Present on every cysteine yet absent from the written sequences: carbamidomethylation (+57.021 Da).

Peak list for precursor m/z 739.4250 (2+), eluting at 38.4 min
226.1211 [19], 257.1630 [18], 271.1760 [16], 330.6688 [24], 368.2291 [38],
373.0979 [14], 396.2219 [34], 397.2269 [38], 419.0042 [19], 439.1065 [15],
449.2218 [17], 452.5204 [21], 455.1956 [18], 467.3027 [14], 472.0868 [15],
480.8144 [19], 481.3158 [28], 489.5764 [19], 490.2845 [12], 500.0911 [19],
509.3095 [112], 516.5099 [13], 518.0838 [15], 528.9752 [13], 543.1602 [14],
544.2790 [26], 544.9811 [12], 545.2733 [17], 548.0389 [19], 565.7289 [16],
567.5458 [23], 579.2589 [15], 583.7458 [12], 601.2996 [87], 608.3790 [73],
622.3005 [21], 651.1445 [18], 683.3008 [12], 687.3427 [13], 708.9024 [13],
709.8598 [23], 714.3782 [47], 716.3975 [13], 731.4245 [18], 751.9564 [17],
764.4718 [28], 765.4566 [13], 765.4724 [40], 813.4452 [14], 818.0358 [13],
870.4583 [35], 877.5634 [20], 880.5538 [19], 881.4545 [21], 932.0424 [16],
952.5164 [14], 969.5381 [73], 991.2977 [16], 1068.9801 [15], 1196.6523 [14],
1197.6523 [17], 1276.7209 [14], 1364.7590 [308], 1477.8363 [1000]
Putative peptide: LPAGGIVGVIGPN[Deamidated]GAGK
Conf.: 80%
Lower-ranked matches: none close
Assigned peaks:
internal PAG 226.12
y3-H2O 257.16
a5 368.23
b5 396.22
a6 481.32
b6 509.31
y6 544.28
y7 601.30
b7 608.38
y8 714.38
b9 764.47
y9 813.45
y10 870.46
b10 877.56
y11-NH3 952.52
y11 969.54
y14 1196.65
y14 isotope 1197.65
y16 1364.76
precursor 1477.84

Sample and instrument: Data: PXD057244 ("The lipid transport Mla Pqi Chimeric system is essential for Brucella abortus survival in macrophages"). The sample comes from Brucella abortus. Experimental condition: material: cell lysate; extract: Strep-tag affinity pull-down of MpcA (MagStrep XT beads). Digestion was done with trypsin. MS instrument: timsTOF Pro.